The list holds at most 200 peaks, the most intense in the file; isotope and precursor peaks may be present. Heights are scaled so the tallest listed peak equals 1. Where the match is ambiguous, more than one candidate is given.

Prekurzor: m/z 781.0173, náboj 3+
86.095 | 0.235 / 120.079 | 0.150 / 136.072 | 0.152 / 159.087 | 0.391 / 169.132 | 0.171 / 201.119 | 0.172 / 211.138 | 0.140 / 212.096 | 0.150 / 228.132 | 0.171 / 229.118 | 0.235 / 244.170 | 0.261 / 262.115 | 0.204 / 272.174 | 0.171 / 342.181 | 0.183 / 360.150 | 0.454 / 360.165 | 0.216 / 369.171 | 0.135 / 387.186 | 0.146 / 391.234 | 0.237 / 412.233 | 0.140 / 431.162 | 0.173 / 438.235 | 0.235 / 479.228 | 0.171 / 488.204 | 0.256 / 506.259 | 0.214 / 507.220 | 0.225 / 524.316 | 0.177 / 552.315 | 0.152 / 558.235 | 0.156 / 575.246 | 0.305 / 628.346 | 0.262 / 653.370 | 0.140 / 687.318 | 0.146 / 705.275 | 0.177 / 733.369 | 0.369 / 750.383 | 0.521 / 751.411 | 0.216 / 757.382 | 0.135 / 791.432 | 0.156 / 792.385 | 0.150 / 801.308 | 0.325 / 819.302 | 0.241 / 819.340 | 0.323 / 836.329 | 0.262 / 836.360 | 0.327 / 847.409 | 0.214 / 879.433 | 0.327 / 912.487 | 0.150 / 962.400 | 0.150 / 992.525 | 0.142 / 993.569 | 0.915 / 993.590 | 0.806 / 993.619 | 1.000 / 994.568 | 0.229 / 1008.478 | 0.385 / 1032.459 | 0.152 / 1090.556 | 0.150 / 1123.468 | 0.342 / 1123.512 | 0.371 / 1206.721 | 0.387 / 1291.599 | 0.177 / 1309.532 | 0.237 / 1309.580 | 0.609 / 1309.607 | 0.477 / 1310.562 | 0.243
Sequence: TSQGNSFNPVWDEEPFDFPK, 99%
Chemical formula: C107H145N25O35 | Error: -1.5 ppm | Intensity explained: 30% | Backbone bonds with an ion: 11 of 19 | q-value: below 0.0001 | Observed mass: 2340.030 Da
Ion assignments:
120.079 → immonium F
244.170 → y2+
391.234 → y3+
431.162 → internal WDE
488.204 → b5+
506.259 → y4+
575.246 → b6+
705.275 → b7-NH3+
733.369 → y6-NH3+
750.383 → y6+
819.340 → b8-NH3+
836.360 → b8+
879.433 → y7+
1008.478 → y8+
1032.459 → b10+
1123.512 → y9+
1309.580 → y10+

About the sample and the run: Organism(s): Homo sapiens. Recorded for this sample: material: induced pluripotent stem cells; strain: 32R1-P32. The peptides come from proteins digested with trypsin. The spectra were recorded on TripleTOF 5600.